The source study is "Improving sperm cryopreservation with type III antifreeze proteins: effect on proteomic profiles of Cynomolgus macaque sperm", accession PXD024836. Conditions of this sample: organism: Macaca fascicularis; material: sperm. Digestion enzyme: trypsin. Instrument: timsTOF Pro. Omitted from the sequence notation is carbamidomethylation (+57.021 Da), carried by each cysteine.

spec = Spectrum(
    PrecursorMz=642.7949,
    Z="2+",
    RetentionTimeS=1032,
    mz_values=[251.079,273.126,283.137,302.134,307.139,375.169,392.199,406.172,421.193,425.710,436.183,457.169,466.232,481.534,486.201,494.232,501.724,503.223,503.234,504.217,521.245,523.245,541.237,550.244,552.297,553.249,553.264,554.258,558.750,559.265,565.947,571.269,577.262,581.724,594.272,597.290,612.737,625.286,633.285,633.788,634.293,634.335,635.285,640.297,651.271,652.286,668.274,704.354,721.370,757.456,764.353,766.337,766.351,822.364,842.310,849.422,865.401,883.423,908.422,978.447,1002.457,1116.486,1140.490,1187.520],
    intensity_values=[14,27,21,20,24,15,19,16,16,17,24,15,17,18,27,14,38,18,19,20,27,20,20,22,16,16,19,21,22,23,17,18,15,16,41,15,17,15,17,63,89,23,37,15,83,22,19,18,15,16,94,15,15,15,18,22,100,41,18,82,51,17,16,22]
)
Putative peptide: PANHTISQECK
Confidence in the match: very strong, 99%
Mods: only the fixed ones | Formula: C52H85N17O19S | Share of listed intensity explained: 54% | Bond coverage: 9 of 10 | Neutral mass: 1283.575 Da | Termini: one end was not made by the enzyme | Stretches of unproven order: C10-K11
Annotation: {"b3": 283.137, "y2": 307.139, "y3": 436.183, "y8++": 501.724, "b5-H2O": 503.234, "b5-NH3": 504.217, "b5": 521.245, "y9-NH3++": 550.244, "y9++": 558.750, "y10++": 594.272, "precursor-H2O++": 633.788, "precursor-NH3++": 634.293, "b6": 634.335, "y5": 651.271, "b7": 721.370, "y6": 764.353, "b8": 849.422, "y7": 865.401, "b9": 978.447, "y8": 1002.457, "y9": 1116.486, "y10": 1187.520}